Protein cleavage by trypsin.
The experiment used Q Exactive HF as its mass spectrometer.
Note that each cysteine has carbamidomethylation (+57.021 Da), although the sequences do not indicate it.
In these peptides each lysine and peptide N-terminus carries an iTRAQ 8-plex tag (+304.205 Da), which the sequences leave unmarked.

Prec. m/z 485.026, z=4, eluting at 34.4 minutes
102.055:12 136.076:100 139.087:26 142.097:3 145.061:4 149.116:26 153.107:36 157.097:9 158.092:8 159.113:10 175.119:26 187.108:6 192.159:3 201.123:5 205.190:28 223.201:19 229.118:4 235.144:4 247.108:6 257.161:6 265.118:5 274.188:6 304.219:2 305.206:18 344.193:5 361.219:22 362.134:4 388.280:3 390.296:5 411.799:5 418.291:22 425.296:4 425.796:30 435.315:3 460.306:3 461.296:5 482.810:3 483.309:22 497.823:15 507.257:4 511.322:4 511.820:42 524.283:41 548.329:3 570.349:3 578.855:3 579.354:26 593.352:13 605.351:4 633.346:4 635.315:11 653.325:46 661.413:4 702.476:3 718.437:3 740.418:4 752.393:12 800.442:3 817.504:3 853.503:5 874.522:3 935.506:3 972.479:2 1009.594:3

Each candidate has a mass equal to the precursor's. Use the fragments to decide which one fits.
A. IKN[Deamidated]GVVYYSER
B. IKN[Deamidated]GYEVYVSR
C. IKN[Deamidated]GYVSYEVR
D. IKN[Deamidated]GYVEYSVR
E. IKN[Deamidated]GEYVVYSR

Answer: D, IKN[Deamidated]GYVEYSVR.

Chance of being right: 99%
Fragment ions: 136.08 is Imm-Y, 653.33 is y(5), 511.82 is b(4)++, 524.28 is y(4), 425.80 is b(2)++, 175.12 is y(1), 483.31 is b(3)++, 361.22 is y(3), 418.29 is b(1), 593.35 is b(5)++, 102.06 is Imm-E, 752.39 is y(6), 635.32 is y(5)-H2O, 159.11 is SV-CO internal, 158.09 is y(1)-NH3, 187.11 is SV internal, 257.16 is y(2)-NH3, 274.19 is y(2), 344.19 is y(3)-NH3, 201.12 is VE-CO internal, 390.30 is a(1), 229.12 is VE internal, 507.26 is y(4)-NH3, 972.48 is y(8)